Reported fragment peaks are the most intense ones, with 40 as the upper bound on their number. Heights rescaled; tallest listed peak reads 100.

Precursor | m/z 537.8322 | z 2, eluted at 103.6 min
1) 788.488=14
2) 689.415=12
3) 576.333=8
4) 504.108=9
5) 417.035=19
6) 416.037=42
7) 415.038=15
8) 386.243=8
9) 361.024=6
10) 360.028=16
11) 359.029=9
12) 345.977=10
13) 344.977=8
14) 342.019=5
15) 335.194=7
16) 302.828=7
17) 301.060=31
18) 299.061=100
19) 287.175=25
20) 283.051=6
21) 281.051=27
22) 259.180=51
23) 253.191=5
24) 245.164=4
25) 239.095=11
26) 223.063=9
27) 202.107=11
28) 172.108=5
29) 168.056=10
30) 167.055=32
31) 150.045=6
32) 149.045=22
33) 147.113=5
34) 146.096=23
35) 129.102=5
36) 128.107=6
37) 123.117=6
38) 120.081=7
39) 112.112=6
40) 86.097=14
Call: (+26)-LFVLLQTSK [fair, 80%]; else anything else [speculative, 20%]
Annotation: 86.097 (Imm-L/I); 112.112 (a1); 120.081 (Imm-F); 129.102 (y1-H2O); 147.113 (y1); 259.180 (a2); 287.175 (b2); 335.194 (y3); 386.243 (b3); 576.333 (y5); 689.415 (y6); 788.488 (y7)

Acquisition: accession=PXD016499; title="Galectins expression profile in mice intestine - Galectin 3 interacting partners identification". Organism: Mus musculus. Experimental condition: strain: C57BL/6; material: jejunum enterocytes. The protein sample was treated with trypsin for digestion. Fragmentation type: HCD.